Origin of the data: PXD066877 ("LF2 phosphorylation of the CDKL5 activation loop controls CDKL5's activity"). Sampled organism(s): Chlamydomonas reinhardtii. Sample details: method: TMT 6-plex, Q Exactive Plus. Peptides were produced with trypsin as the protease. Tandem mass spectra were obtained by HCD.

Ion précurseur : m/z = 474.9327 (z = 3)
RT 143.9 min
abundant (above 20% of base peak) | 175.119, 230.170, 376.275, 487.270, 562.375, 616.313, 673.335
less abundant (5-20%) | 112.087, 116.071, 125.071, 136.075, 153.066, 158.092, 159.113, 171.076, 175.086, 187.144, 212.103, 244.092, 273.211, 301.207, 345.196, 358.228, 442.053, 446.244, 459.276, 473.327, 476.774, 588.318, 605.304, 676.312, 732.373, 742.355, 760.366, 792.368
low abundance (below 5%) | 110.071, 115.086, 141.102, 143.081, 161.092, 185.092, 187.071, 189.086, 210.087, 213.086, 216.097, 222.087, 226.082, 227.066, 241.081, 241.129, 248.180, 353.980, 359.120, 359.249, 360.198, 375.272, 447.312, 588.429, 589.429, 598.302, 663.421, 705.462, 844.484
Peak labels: 376.275 = y1 +K(tmt), 562.375 = y3 +SV, 663.421 = y4 +T, 301.207 = b1 +(tmt)-A, 358.228 = b2 +G, 487.270 = b3 +E, 616.313 = b4 +E, 673.335 = b5 +G, 760.366 = b6 +S, 359.249 = y1-NH3, 598.302 = b4-H2O, 742.355 = b6-H2O, 273.211 = a1, 459.276 = a3, 588.318 = a4, 732.373 = a6, 161.092 = int ST-CO, 171.076 = int ST-H2O, 187.071 = int GE, 189.086 = int ST, 230.170 = cleaved tag
Likeliest peptide: (tmt)-AGEEGSTSVK(tmt)
ID confidence: 99%
Other contenders: none found
Mods: a TMT 6/10/11-plex tag on the N-terminus and a TMT 6/10/11-plex tag on K10; Chemical formula: C54[13C]8H105N13[15N]2O22; Mass error: -0.3 ppm; Protein: Uncharacterized protein (CHLRE_10g450450v5, A0A2K3DB52); Residues: 200-209; Species: Chlamydomonas reinhardtii; Precursor neutral mass: 1421.776 Da; Order not fixed by the main ion series: S8-V9